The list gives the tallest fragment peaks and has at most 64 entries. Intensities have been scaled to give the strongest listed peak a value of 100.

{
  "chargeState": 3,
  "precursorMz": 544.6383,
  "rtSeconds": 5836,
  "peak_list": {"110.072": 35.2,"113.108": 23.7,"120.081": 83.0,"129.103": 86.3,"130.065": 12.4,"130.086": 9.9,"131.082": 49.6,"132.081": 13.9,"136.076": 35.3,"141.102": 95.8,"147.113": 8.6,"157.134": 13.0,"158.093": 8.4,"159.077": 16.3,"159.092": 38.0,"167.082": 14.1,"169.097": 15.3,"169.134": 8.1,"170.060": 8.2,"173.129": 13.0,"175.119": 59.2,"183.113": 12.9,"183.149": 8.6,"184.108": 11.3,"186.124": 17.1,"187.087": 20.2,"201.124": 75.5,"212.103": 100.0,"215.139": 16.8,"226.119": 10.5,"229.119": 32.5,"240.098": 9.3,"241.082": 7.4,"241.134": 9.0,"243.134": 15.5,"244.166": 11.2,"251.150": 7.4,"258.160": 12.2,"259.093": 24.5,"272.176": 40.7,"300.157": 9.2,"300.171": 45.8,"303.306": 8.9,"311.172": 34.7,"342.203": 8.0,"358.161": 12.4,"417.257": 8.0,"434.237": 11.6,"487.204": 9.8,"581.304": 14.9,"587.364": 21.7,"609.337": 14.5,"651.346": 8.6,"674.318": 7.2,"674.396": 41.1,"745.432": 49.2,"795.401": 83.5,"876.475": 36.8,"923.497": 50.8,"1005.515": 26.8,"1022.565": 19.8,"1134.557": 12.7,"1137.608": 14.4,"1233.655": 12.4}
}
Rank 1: IWVPNVKGESTVFR (confident)
Error: +6.1 ppm; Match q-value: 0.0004; Taxon: Mus musculus; Residues whose order the peaks leave open: I1-W2, P4-N5, G8-E9, S10-F13
Fragment annotation:
175.119 y1
609.337 y5
795.401 y7
923.497 y8
1022.565 y9
1233.655 y11
300.171 b2
158.093 y1-17
272.176 a2
311.172 internal VPN
120.081 immonium F
159.092 immonium W

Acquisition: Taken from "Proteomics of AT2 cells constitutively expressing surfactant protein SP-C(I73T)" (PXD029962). The sample was sourced from Mus musculus. Conditions of this sample: strain: C57BL/6J; material: isolated lung alveolar type 2 cells; genotype: wild type (WT/CreERT). enzyme=trypsin. Tandem mass spectra were obtained on Q Exactive HF by means of HCD fragmentation.